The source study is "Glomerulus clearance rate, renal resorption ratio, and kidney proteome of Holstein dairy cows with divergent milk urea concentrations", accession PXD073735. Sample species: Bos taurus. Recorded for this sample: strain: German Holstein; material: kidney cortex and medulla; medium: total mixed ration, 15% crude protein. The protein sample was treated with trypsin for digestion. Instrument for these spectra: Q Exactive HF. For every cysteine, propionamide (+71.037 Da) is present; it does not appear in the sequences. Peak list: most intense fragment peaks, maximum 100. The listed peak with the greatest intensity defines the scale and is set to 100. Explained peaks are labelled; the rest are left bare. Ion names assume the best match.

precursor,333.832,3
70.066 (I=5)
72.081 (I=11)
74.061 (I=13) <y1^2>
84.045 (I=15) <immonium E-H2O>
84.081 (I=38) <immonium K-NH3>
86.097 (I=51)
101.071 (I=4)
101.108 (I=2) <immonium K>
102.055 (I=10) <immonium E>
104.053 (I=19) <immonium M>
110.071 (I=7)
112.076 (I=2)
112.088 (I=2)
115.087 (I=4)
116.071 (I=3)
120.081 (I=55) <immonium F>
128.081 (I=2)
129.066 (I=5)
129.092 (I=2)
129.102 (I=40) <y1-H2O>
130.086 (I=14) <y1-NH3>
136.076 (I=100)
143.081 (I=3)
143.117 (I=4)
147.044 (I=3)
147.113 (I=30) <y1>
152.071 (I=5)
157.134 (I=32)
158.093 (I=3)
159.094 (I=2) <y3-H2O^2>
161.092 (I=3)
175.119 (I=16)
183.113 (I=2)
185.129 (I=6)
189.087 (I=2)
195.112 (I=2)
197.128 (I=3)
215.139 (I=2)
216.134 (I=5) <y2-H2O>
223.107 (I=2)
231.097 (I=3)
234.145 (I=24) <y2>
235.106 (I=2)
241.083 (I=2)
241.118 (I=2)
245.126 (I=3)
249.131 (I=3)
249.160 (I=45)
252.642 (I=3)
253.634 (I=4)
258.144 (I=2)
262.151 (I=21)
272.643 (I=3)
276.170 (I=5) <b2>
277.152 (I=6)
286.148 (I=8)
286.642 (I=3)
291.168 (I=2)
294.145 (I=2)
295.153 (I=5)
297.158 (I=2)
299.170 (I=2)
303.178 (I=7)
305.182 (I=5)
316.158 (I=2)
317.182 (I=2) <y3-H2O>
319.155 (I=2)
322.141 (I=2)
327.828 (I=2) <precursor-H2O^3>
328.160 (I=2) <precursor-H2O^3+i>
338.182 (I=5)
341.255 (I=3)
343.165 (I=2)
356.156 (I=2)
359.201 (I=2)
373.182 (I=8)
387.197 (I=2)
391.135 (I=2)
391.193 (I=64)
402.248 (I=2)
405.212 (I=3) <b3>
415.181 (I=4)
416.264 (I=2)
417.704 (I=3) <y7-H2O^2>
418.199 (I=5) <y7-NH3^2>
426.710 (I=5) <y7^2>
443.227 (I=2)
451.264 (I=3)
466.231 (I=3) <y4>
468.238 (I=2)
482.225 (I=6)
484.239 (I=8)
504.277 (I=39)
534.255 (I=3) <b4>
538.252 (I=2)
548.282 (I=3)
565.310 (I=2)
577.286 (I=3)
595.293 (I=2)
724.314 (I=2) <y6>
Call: FKEEMTSK (0.99)
Molecular formula: C43H70N10O15S; Theoretical neutral mass: 998.4743 Da; Backbone bonds with an ion: 6 of 7; Residues the ladder does not order: M5-T6